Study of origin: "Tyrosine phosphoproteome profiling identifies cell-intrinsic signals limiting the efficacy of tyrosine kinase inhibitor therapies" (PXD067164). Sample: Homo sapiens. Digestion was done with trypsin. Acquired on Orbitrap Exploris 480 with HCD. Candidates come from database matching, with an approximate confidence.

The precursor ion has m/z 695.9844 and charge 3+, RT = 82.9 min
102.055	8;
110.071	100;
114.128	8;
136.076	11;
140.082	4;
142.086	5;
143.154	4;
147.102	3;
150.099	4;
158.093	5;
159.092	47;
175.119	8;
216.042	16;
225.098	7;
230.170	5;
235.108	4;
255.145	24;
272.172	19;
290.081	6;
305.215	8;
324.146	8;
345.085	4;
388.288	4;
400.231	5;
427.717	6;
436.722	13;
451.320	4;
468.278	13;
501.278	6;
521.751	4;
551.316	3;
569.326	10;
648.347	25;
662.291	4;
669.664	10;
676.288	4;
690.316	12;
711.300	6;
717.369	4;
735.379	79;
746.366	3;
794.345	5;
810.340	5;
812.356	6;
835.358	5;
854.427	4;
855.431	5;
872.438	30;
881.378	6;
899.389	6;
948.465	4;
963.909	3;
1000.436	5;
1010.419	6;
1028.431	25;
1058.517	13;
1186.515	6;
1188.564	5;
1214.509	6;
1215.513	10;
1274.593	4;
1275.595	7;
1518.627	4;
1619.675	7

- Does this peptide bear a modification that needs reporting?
  Yes, as follows: a TMTpro tag on the N-terminus and phosphorylation on Y3.

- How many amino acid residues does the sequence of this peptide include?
  The peptide has 13 residues.

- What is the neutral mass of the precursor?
  Neutral mass = 3 × (m/z − 1.00728) = 2084.931 Da.

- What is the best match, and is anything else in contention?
  [TMTpro]-YTY[Phospho]SEWHSFTQPR (confident, 99%)

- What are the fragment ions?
  102.055 is E immonium, 110.071 is H immonium, 136.076 is Y immonium, 158.093 is y1-17, 159.092 is W immonium, 175.119 is y1, 216.042 is Y(ph) immonium, 225.098 is HS internal, 235.108 is SF internal, 255.145 is y2-17, 272.172 is y2, 305.215 is intact tag, 324.146 is WH internal, 345.085 is TY[Phospho] internal, 400.231 is y3, 427.717 is y7-18(2+), 436.722 is y7(2+), 468.278 is b1, 501.278 is y4, 551.316 is b2-18, 569.326 is b2, 648.347 is y5, 676.288 is b7(2+), 690.316 is p-17(3+), 717.369 is y6-18, 735.379 is y6, 794.345 is b3-18, 812.356 is b3, 854.427 is y7-18, 872.438 is y7, 881.378 is b4-18, 899.389 is b4, 1000.436 is a5, 1010.419 is b5-18, 1028.431 is b5, 1058.517 is y8, 1186.515 is a6, 1214.509 is b6, 1274.593 is y10

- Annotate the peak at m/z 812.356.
  m/z 812.356, ion b3, the first 3 residues (YTY), charge 1+.

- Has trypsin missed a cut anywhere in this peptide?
  Zero missed sites.